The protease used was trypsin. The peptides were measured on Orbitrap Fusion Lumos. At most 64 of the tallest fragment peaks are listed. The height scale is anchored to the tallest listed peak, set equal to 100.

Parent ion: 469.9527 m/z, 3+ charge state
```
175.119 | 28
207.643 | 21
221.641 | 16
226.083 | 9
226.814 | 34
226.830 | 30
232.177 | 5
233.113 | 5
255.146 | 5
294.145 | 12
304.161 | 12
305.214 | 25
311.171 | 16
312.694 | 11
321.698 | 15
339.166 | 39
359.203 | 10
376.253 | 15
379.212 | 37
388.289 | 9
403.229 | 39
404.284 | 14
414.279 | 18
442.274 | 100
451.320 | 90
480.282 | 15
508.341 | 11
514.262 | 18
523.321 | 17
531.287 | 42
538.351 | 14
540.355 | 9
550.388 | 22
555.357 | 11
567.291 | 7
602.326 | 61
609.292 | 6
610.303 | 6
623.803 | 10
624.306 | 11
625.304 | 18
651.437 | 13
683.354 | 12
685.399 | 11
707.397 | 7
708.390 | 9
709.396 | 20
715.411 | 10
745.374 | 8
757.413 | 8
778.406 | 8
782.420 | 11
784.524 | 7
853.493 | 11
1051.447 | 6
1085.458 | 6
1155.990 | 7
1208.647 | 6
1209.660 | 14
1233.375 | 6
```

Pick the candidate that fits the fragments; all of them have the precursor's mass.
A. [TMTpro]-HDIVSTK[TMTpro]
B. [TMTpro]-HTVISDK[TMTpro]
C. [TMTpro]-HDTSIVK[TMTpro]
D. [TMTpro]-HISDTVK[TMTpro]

Final answer: D, [TMTpro]-HISDTVK[TMTpro]. Matched b and y ions stand at 3 for A, 4 for B, 5 for C and 10 for D.

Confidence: 99%
Matched peaks:
451.320 → y1
550.388 → y2
651.437 → y3
853.493 → y5
442.274 → b1
221.641 → b1++
555.357 → b2
321.698 → b3++
757.413 → b4
379.212 → b4++
312.694 → b3-H2O++
414.279 → a1
305.214 → tag ion